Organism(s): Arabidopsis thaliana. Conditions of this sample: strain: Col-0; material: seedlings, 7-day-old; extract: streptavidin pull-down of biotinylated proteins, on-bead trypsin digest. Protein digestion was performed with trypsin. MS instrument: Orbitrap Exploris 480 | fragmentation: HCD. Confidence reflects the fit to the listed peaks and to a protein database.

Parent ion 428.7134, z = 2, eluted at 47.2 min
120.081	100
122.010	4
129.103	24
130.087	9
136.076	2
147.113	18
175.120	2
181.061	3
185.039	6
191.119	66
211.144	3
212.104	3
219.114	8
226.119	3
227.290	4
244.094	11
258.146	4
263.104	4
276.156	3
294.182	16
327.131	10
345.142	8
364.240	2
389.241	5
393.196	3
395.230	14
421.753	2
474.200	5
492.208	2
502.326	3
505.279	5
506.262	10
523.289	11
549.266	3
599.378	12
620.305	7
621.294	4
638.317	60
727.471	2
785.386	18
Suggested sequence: AFDQTFK
Confidence: 0.99
PTMs: none | Chemical formula: C40H57N9O12 | Theoretical neutral mass: 855.4127 Da | Error: -0.5 ppm | Share of listed intensity explained: 85% | Backbone bonds with an ion: 6 of 6 | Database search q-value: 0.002 | Precursor neutral mass: 855.412 Da
Marked peaks: 120.081 -> Imm-F; 191.119 -> a2; 638.317 -> y5; 129.103 -> y1-H2O; 785.386 -> y6; 147.113 -> y1; 294.182 -> y2; 395.230 -> y3; 244.094 -> internal DQ; 523.289 -> y4; 506.262 -> y4-NH3; 327.131 -> internal DQT-H2O; 130.087 -> y1-NH3; 219.114 -> b2; 345.142 -> internal DQT; 620.305 -> y5-H2O; 505.279 -> y4-H2O; 621.294 -> y5-NH3; 263.104 -> internal FD; 393.196 -> y6^2+; 492.208 -> internal FDQT